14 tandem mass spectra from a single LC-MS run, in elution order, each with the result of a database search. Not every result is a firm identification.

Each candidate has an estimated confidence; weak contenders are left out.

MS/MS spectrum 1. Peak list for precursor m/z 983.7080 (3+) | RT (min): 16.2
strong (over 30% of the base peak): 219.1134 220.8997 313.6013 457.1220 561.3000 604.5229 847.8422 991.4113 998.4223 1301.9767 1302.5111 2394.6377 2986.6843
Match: AFEDDDM[Oxidation]DADNTEDDKDEADDASQQK (prob. 60%) / none of these (prob. 40%)
Identified fragments:
219.11: b2+
847.84: y15++
561.30: y5+

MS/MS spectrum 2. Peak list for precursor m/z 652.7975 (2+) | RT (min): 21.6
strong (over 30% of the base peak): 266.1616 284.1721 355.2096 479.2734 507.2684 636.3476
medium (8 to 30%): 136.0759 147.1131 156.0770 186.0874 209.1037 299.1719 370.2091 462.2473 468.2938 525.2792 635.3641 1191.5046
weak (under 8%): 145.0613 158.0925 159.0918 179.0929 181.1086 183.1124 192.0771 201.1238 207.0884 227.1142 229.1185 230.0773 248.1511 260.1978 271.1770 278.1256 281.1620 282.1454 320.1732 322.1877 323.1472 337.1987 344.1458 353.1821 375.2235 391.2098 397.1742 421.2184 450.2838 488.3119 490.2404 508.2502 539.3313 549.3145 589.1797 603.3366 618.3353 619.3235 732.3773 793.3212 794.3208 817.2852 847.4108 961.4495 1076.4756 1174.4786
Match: IDDNDEDIDIK (prob. 90%)
PTMs: none
Elemental formula: C53H85N13O25
Calculated mass: 1303.5780 Da
Error: +1.9 ppm
Backbone bonds with an ion: 10 of 10
Identified fragments:
147.11: y1+
1191.50: y10+
201.12: a2+
1076.48: y9+
260.20: y2+
229.12: b2+
375.22: y3+
847.41: y7+
961.45: y8+
603.34: y5+
732.38: y6+
488.31: y4+
344.15: b3+
1174.48: y10-NH3+
817.29: b7+

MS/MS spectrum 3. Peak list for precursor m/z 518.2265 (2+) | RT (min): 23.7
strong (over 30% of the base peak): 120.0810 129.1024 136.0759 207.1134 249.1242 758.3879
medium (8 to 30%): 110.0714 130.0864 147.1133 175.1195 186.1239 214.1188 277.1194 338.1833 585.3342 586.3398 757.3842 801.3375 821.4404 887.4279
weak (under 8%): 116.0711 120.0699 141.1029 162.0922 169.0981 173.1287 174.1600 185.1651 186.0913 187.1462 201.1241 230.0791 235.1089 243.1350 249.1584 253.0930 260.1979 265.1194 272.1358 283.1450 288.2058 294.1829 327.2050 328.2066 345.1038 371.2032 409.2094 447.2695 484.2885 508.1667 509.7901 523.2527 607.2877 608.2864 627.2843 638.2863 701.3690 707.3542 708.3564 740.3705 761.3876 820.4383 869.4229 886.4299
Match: SFYDNDFK (prob. 99%)
PTMs: none
Elemental formula: C48H62N10O16
Calculated mass: 1034.4345 Da
Error: +3.8 ppm
Backbone bonds with an ion: 6 of 7
Identified fragments:
120.08: Imm-F
207.11: a2+
136.08: Imm-Y
129.10: y1-H2O+
147.11: y1+
801.34: y6+
130.09: y1-NH3+
294.18: y2+
638.29: y5+
235.11: b2+
523.25: y4+
508.17: YDND internal
345.10: DND internal
409.21: y3+

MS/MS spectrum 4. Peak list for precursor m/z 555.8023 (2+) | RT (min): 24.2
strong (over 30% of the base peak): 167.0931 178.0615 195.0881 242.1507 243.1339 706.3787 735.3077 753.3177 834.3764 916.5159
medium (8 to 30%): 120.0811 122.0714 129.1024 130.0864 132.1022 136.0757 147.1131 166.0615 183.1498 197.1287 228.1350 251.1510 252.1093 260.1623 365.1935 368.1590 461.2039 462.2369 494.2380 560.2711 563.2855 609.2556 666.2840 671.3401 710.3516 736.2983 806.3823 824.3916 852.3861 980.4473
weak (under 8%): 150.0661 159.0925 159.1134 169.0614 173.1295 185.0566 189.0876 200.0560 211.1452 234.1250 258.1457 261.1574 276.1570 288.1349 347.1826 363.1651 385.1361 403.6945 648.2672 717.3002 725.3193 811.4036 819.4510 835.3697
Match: GHPLPSFEVK (prob. 85%) / none of these (prob. 15%)
PTMs: none
Elemental formula: C52H79N13O14
Calculated mass: 1109.5869 Da
Error: +2.8 ppm
Backbone bonds with an ion: 3 of 9
Identified fragments:
195.09: b2+
916.52: y8+
167.09: a2+
706.38: y6+
129.10: y1-H2O+
147.11: y1+
130.09: y1-NH3+
120.08: Imm-F
461.20: PSFE internal
560.27: PSFEV internal
671.34: PLPSFE internal

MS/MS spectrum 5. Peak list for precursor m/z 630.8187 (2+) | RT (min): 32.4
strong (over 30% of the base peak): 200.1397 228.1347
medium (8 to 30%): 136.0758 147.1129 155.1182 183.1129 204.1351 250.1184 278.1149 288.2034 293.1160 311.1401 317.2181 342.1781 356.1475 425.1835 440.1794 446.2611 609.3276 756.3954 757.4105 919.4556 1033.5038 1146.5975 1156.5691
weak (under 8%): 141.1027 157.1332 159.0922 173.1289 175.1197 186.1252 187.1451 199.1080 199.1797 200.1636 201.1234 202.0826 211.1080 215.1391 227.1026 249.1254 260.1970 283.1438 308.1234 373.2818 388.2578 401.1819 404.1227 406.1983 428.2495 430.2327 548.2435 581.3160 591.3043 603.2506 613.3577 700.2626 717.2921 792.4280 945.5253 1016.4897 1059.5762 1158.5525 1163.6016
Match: NLNYFYELGK (prob. 99%)
PTMs: none
Elemental formula: C60H85N13O17
Calculated mass: 1259.6186 Da
Error: +3.3 ppm
Backbone bonds with an ion: 9 of 9
Identified fragments:
200.14: a2+
228.13: b2+
1033.50: y8+
136.08: Imm-Y
609.33: y5+
756.40: y6+
317.22: y3+
919.46: y7+
147.11: y1+
204.14: y2+
425.18: NYF internal
446.26: y4+
440.18: FYE internal
311.14: YF internal
293.12: YE internal
342.18: b3+
278.11: NY internal
250.12: NY-CO internal
1146.60: y9+
283.14: YF-CO internal
211.11: b2-NH3+
186.13: y2-H2O+
603.25: YFYE internal
428.25: y4-H2O+
406.20: YEL internal

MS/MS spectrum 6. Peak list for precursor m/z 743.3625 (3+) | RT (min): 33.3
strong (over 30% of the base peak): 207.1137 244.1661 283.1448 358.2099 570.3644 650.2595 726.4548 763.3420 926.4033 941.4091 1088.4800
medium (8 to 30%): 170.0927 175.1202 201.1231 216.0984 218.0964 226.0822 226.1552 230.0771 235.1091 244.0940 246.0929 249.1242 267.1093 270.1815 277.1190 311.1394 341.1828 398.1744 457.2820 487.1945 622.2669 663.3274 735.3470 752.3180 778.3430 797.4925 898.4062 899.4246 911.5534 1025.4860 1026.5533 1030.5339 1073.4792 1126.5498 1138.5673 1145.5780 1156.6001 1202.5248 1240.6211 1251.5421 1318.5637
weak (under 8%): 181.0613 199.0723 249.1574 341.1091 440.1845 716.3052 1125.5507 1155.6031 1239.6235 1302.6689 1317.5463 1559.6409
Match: HEGYYIYFEDNAGVIVNPK (prob. 99%)
PTMs: none
Elemental formula: C104H146N24O31
Calculated mass: 2227.0586 Da
Error: +3.2 ppm
Backbone bonds with an ion: 15 of 18
Identified fragments:
763.34: b6+
244.17: y2+
726.45: y7+
926.40: b7+
650.26: b5+
570.36: y5+
358.21: y3+
283.14: YF-CO internal
735.35: a6+
267.11: b2+
487.19: b4+
1073.48: b8+
898.41: a7+
457.28: y4+
311.14: YF internal
1026.55: y10+
341.18: y3-NH3+
797.49: y8+
277.12: FE internal
622.27: a5+
249.12: FE-CO internal
1202.52: b9+
226.16: y2-H2O+
270.18: GVI internal
230.08: DN internal
1138.57: y11-NH3+
1156.60: y11+ M+1
1559.64: b13+
1302.67: y12+
1155.60: y11+
1317.55: b10+
716.31: b11++
440.18: YFE internal

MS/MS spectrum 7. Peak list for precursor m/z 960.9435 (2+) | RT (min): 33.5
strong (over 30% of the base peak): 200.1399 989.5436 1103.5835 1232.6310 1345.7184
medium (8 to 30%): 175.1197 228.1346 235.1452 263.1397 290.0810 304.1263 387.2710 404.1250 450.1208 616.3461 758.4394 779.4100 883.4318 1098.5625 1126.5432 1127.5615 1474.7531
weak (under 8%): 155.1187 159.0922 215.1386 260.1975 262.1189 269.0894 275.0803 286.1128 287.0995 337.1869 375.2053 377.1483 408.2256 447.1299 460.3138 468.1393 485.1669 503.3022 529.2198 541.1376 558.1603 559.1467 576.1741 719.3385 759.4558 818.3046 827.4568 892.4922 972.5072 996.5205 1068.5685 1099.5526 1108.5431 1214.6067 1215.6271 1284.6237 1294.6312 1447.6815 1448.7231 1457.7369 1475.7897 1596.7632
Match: GDNC[Carbamidomethyl]EIENPLYNDVLR (prob. 99%)
PTMs: carbamidomethylation on C4
Elemental formula: C80H125N23O30S
Calculated mass: 1919.8683 Da
Error: +2.1 ppm
Backbone bonds with an ion: 11 of 15
Identified fragments:
989.54: y8+
1232.63: y10+
1103.58: y9+
1345.72: y11+
779.41: y6+
616.35: y5+
1474.75: y12+
175.12: y1+
387.27: y3+
290.08: C[Carbamidomethyl]E internal
404.13: NC[Carbamidomethyl]E internal
1214.61: y10-H2O+
892.49: y7+
576.17: b5+
559.15: b5-NH3+
287.10: b3+
972.51: y8-NH3+
275.08: NC[Carbamidomethyl] internal
558.16: b5-H2O+
818.30: b7+
269.09: b3-H2O+
447.13: b4+
1457.74: y12-NH3+

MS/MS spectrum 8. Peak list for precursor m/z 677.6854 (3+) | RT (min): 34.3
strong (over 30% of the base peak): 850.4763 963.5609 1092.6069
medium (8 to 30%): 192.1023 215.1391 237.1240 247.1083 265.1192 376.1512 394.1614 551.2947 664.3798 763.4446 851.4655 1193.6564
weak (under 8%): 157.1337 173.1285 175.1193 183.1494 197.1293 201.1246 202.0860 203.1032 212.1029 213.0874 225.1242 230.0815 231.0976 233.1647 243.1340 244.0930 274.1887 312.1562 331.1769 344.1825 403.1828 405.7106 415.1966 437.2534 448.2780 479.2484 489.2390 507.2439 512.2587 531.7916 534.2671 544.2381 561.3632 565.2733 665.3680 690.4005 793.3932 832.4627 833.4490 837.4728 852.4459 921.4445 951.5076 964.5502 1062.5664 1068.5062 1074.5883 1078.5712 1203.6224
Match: IQHEGIDQFLSSDISTLK (prob. 90%)
PTMs: none
Elemental formula: C89H143N23O31
Calculated mass: 2030.0320 Da
Error: +1.1 ppm
Backbone bonds with an ion: 6 of 17
Identified fragments:
1092.61: y10-H2O+
921.44: b8+
1068.51: b9+
793.39: b7+
448.28: y4+
561.36: y5+
565.27: b5+
225.12: b2-NH3+

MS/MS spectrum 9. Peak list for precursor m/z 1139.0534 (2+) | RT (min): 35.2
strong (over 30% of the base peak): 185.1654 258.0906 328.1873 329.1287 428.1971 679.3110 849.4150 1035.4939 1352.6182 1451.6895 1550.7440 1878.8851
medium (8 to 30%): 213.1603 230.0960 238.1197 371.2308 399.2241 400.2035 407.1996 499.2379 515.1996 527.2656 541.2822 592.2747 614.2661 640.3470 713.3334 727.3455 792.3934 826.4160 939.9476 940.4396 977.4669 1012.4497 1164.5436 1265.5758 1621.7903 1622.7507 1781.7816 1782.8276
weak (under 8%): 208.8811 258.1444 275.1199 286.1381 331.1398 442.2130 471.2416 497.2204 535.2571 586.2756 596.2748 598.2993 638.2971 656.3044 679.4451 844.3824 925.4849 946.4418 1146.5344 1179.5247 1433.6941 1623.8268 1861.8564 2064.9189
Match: LVDAPC[Carbamidomethyl]AVVSTEWGLSGQMEK (prob. 99%)
PTMs: carbamidomethylation on C6
Elemental formula: C98H157N25O33S2
Calculated mass: 2276.0817 Da
Error: +4.6 ppm
Backbone bonds with an ion: 16 of 20
Identified fragments:
1352.62: y12+
1451.69: y13+
328.19: b3+
428.20: PC[Carbamidomethyl]AV internal
329.13: APC[Carbamidomethyl] internal
849.42: y8+
1878.89: y17+
679.31: y6+
1035.49: y9+
185.17: a2+
258.09: PC[Carbamidomethyl] internal
1550.74: y14+
1265.58: y11+
1621.79: y15+
527.27: PC[Carbamidomethyl]AVV internal
592.27: y5+
1164.54: y10+
213.16: b2+
727.35: b7+
826.42: b8+
939.95: y17++
407.20: y3+
792.39: y7+
399.22: b4+
230.10: PC[Carbamidomethyl]-CO internal
371.23: a4+
656.30: b6+
1861.86: y17-NH3+
535.26: y4+
286.14: VDA internal
925.48: b9+
638.30: b6-H2O+
1146.53: y10-H2O+
2064.92: y19+
1433.69: y13-H2O+
258.14: y2-H2O+

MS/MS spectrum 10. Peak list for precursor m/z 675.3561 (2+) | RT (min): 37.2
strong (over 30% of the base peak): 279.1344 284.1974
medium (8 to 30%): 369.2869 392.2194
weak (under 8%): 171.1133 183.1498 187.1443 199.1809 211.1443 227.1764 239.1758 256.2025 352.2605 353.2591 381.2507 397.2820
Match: TLSSLFYLDYK (prob. 60%) / none of these (prob. 40%)
Identified fragments:
187.14: a2+

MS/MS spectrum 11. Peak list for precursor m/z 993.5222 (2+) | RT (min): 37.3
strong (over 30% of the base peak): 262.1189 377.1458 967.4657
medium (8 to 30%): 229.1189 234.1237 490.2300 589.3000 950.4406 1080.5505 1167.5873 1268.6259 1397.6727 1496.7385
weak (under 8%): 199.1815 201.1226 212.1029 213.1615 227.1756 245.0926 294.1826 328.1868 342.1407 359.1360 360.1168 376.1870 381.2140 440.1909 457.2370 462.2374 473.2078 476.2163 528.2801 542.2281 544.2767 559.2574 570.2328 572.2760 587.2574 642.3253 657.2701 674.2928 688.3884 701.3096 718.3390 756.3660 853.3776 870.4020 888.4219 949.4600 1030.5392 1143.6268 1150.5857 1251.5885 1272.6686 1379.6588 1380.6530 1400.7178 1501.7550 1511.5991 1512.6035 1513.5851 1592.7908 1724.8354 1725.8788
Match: LIEETQELNEVEADLIK (prob. 90%)
PTMs: none
Elemental formula: C86H144N20O33
Calculated mass: 1985.0205 Da
Error: +4.7 ppm
Backbone bonds with an ion: 6 of 16
Identified fragments:
199.18: a2+
1143.63: y10+
1030.54: y9+
1272.67: y11+
227.18: b2+
1400.72: y12+
688.39: y6+
Probably mixed in: NFDLVETSLPNNNFSFK (2+), giving b2+ 262.12, y2+ 294.18, b3+ 377.15, y3+ 381.21, b4+ 490.23, y4+ 528.28, b5+ 589.30, y5+ 642.33, b6+ 718.34, y6+ 756.37, y8+ 967.47, y9+ 1080.55, y10+ 1167.59, y11+ 1268.63, y12+ 1397.67, y13+ 1496.74

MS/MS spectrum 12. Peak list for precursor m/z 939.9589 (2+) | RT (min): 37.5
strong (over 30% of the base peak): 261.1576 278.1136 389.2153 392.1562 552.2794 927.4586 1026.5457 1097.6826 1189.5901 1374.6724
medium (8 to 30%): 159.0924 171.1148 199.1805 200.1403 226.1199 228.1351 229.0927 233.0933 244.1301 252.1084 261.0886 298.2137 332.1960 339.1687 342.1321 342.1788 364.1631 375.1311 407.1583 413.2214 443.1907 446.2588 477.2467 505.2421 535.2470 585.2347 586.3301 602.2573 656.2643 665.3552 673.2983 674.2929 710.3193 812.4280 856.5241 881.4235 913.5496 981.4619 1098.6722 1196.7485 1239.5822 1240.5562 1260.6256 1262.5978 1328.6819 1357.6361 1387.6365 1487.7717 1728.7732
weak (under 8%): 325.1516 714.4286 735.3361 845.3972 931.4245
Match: YNNLNAYVDFIYGANK (prob. 99%)
PTMs: none
Elemental formula: C87H123N21O26
Calculated mass: 1877.8948 Da
Error: +4.5 ppm
Backbone bonds with an ion: 13 of 15
Identified fragments:
278.11: b2+
552.28: y5+
392.16: b3+
389.22: y4+
1189.59: y10+
927.46: y8+
1374.67: y12+
1026.55: y9+
261.16: y2+
1260.63: y11+
812.43: y7+
200.14: NL-CO internal
665.36: y6+
228.14: NL internal
342.18: NNL internal
375.13: b3-NH3+
261.09: b2-NH3+
602.26: b5-NH3+
244.13: y2-NH3+
332.20: y3+
1487.77: y13+
229.09: NN internal
505.24: b4+
1357.64: y12-NH3+
477.25: a4+
364.16: a3+
535.25: y5-NH3+
673.30: b6-NH3+

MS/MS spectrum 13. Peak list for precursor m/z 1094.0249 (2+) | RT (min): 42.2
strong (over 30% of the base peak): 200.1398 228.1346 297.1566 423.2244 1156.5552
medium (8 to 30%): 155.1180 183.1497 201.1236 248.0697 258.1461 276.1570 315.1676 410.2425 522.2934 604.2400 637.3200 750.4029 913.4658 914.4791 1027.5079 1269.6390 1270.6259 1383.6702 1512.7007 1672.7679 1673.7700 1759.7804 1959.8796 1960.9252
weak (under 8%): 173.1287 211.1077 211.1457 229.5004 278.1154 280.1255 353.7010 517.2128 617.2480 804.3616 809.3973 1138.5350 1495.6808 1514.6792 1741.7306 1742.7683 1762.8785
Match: NISLSC[Carbamidomethyl]ENIENYLDVFEK (prob. 99%)
PTMs: carbamidomethylation on C6
Elemental formula: C95H147N23O34S
Calculated mass: 2186.0202 Da
Error: +6.9 ppm
Backbone bonds with an ion: 15 of 17
Identified fragments:
200.14: a2+
228.13: b2+
297.16: b3-H2O+
423.22: y3+
1156.56: y9+
1759.78: y14+
637.32: y5+
315.17: b3+
1027.51: y8+
1383.67: y11+
1269.64: y10+
522.29: y4+
1512.70: y12+
750.40: y6+
410.24: b4-H2O+
1673.77: y13+ M+1
258.15: y2-H2O+
1672.77: y13+
201.12: IS internal
276.16: y2+
913.47: y7+
1959.88: y16+
248.07: SC[Carbamidomethyl] internal
804.36: b7+
278.12: NY internal
1138.54: y9-H2O+
173.13: IS-CO internal
1742.77: y14-NH3+
1495.68: y12-NH3+
211.11: b2-NH3+

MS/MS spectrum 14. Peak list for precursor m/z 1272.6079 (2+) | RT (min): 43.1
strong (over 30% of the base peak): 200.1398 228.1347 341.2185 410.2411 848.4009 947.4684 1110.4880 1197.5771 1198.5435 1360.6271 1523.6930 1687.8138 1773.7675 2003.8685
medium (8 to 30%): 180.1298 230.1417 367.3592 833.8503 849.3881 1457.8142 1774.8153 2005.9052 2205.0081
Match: NLISLTESYYYSYVNNDNMLK (prob. 90%)
PTMs: none
Elemental formula: C114H170N26O38S
Calculated mass: 2543.1890 Da
Error: +4.8 ppm
Backbone bonds with an ion: 9 of 20
Identified fragments:
228.13: b2+
200.14: a2+
1360.63: y11+
410.24: b4-H2O+
341.22: b3+
1523.69: y12+
1197.58: y10+
848.40: y7+
1773.77: y14+
947.47: y8+
2003.87: y16+

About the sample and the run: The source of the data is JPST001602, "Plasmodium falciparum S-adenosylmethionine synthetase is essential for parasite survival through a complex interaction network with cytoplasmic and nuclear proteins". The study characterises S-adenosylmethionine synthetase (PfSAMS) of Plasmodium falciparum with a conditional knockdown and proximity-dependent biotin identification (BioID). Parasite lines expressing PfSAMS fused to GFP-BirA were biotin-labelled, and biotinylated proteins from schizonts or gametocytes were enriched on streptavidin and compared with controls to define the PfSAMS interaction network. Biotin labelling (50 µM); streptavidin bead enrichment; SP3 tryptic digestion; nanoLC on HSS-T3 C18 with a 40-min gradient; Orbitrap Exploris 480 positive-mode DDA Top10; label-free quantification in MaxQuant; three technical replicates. Recorded for this sample: organism: Plasmodium falciparum; strain: NF54; extract: streptavidin pull-down of biotinylated proteins; method: nanoLC-MS/MS Orbitrap Exploris 480 DDA positive mode. The peptides result from digestion with trypsin. The method of fragmentation was HCD.